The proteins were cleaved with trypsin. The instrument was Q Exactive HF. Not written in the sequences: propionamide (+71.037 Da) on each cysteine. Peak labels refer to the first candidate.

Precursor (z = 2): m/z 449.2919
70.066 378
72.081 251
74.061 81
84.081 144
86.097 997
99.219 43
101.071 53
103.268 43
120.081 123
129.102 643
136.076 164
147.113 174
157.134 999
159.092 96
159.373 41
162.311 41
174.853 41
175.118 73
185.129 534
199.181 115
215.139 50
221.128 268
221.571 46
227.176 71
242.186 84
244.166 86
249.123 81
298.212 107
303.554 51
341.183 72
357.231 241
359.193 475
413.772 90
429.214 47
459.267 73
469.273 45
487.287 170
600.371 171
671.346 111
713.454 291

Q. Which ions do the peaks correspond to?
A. imm(P) at 70.066; imm(V) at 72.081; imm(K-NH3) at 84.081; imm(L/I) at 86.097; y1-H2O at 129.102; y1 at 147.113; a2 at 157.134; b2 at 185.129; y2 at 244.166; b3 at 298.212; y6++ at 357.231; y5 at 600.371; y6 at 713.454

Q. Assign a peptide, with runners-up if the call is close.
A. LALEKVPK
Probability correct: 0.85